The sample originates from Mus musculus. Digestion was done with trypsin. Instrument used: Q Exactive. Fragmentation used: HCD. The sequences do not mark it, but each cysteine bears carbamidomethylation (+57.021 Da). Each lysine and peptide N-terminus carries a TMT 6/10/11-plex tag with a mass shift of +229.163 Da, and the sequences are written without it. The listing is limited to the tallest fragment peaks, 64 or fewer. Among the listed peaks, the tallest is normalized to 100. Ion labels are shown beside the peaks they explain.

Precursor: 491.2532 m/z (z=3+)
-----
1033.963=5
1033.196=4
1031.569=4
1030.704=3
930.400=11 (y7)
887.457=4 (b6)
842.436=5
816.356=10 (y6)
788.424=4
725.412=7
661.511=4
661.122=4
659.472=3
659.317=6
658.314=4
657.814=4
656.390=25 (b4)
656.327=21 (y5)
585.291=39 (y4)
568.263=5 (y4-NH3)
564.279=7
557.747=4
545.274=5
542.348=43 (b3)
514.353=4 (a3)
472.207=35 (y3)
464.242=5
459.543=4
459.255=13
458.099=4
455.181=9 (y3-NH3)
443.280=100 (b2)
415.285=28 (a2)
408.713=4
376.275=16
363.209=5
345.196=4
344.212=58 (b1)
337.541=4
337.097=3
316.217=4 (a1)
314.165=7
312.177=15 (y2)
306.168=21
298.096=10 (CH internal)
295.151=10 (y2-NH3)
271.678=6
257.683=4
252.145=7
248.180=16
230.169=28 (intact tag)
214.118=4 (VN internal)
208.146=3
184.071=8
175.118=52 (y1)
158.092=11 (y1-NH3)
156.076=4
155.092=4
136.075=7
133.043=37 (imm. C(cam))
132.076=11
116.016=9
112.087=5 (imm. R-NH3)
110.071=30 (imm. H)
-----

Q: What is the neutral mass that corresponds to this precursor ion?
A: 1470.738 Da, the result of (m/z minus 1.00728) times 3.

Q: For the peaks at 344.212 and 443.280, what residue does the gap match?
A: A gap of 99.068 fits valine (V), residue mass 99.068.

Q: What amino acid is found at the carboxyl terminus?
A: Arginine (R).

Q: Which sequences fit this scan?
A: NVVNCALCHR
P(correct): 0.99
Next best: n/a

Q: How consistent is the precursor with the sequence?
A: With a calculated m/z of 491.2535, the error comes to -0.6 ppm.

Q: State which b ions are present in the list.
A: b1, b2, b3, b4 and b6.

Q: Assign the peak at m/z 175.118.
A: The ion y1 gives the peak at m/z 175.118; it corresponds to the last residue (R), charge 1+.